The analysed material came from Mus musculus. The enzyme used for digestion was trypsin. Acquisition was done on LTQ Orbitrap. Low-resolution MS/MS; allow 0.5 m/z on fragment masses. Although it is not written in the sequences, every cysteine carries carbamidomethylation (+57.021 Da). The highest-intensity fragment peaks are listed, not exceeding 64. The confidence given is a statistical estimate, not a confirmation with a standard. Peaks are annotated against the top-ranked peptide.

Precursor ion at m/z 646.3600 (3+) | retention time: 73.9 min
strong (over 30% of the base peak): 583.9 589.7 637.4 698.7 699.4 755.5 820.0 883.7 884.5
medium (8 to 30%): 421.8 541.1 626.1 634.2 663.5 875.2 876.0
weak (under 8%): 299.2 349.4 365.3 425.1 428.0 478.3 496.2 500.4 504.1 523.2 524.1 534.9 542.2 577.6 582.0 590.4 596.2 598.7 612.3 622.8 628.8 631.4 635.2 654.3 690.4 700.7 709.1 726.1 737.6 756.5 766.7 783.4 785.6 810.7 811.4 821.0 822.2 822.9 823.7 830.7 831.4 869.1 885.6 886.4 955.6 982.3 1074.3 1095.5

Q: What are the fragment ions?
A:
365.3,y(6)++
421.8,y(7)++ +L
955.6,y(8) +L
478.3,y(8)++
534.9,y(9)++ +L
663.5,y(11)++ +EQ
698.7,y(12)++ +A
755.5,y(13)++ +I
820.0,y(14)++ +E
883.7,y(15)++ +Q
589.7,y(15)+++
299.2,b(3) +AVQ
612.3,b(6) +EIA
875.2,y(15)-H2O++
541.1,b(5) or y(14)-H2O+++

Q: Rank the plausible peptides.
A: {"AVQEIAEQLLLENHPAR[Label:13C(6)]": 0.99}

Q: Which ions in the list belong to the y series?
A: y6, y7, y8, y9, y11, y12, y13, y14 and y15.

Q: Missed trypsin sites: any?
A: No, none.

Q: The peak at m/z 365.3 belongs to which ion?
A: It is y(6)++ at m/z 365.3: the last 6 residues (ENHPAR), charge 2+.